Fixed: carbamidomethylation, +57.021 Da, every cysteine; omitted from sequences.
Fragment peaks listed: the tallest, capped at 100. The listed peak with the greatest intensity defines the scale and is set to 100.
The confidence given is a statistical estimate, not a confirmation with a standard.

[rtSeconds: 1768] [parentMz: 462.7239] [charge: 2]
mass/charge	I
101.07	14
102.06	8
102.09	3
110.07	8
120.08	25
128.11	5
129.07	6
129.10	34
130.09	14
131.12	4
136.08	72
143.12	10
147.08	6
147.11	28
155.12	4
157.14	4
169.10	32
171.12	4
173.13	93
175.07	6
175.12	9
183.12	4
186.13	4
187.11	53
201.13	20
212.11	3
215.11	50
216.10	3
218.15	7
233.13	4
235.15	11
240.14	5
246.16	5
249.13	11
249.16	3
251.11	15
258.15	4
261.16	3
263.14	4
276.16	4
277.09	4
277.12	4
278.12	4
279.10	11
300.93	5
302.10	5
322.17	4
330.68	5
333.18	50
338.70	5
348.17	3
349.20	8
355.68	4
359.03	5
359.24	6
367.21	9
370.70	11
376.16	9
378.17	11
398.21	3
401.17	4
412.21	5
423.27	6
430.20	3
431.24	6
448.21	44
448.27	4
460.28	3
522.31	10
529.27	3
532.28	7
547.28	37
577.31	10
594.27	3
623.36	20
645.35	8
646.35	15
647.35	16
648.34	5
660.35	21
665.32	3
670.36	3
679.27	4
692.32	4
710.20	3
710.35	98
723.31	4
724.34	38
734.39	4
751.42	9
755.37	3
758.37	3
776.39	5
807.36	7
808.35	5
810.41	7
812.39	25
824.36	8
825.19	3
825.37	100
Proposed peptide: VDYVDGEK
Confidence: 0.99
Formula: C40H61N9O16 | Calculated mass: 923.4236 Da | Precursor mass error: +10.4 ppm | Intensity explained: 51% | Protein match: Alpha,alpha-phosphotrehalase (treC, A0AAW9K4P6) | Location: 281-288 | Taxon: Carnobacterium maltaromaticum
What each peak is: y7 825.37, y6 710.35, imm Y 136.08, a2 187.11, b2 215.11, y3 333.18, y4 448.21, y5 547.28, y1-H2O 129.10, y1 147.11, int(DY-CO) 251.11, y1-NH3 130.09, int(DY) 279.10, int(YV-CO) 235.15, b3 378.17, imm E 102.06, y7-H2O 807.36, int(DGE) 302.10, y7-NH3 808.35, y2 276.16, int(VDGE) 401.17, y2-H2O 258.15, y6^2 355.68, int(YV) 263.14, y4-H2O 430.20, y5-H2O 529.27

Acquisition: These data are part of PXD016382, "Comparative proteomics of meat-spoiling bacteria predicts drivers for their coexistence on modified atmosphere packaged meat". Experimental condition: material: bacterial cells; medium: meat simulation medium; time: exponential growth phase. The sample was digested using trypsin. For these measurements the instrument was Q Exactive HF-X and fragmentation was done by HCD.